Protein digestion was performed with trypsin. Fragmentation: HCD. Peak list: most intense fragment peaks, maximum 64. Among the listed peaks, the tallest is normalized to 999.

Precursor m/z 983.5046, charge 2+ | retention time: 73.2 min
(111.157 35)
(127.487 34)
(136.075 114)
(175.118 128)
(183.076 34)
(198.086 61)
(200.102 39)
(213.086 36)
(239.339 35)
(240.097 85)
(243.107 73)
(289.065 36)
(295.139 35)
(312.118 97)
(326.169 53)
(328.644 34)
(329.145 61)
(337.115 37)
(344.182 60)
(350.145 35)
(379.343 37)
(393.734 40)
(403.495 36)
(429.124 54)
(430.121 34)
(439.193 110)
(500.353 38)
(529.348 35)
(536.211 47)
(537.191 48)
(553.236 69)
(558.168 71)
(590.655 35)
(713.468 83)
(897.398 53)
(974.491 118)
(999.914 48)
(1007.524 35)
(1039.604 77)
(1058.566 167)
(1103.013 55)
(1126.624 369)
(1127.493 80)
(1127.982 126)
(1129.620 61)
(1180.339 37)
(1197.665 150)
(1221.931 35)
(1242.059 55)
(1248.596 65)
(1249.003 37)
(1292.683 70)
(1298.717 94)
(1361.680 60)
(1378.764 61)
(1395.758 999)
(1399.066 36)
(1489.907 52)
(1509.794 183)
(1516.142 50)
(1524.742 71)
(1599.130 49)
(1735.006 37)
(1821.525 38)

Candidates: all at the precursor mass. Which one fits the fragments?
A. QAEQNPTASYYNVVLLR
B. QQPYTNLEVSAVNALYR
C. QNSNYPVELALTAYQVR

A
Counting the matched b and y ions gives 11 for A, 1 for B and 2 for C.

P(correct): 0.99
Fragment ions: 136.075 is imm(Y), 175.118 is y1, 183.076 is b2-NH3, 200.102 is b2, 243.107 is int. QN, 312.118 is b3-NH3, 329.145 is b3, 439.193 is b4-H2O, 500.353 is y4, 553.236 is b5-H2O, 713.468 is y6, 974.491 is parent-H2O 2+, 1039.604 is y8, 1126.624 is y9, 1197.665 is y10, 1298.717 is y11, 1395.758 is y12, 1509.794 is y13